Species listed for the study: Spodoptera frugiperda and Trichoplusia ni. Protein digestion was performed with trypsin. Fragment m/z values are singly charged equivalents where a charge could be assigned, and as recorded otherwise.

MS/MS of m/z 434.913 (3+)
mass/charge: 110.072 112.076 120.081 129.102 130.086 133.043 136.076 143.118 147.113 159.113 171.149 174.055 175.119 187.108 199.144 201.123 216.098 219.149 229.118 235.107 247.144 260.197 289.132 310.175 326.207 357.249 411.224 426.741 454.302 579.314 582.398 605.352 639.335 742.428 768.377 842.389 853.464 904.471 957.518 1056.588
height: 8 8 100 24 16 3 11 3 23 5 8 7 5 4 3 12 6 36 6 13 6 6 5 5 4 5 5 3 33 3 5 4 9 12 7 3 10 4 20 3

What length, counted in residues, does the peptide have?
11 amino acid residues.

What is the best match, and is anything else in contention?
FVVSQC[Carbamidomethyl]KPPLK (99%)

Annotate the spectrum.
120.08 (immonium F), 129.10 (y1-18), 130.09 (y1-17), 133.04 (immonium C(cam)), 147.11 (y1), 159.11 (internal-VS-28), 171.15 (internal-VV-28), 187.11 (internal-VS), 199.14 (internal-VV), 216.10 (internal-SQ), 219.15 (a2), 247.14 (b2), 260.20 (y2), 289.13 (internal-C[Carbamidomethyl]K), 357.25 (y3), 454.30 (y4), 582.40 (y5), 742.43 (y6), 853.46 (y7-17), 957.52 (y8), 1056.59 (y9)

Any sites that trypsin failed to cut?
The peptide contains none.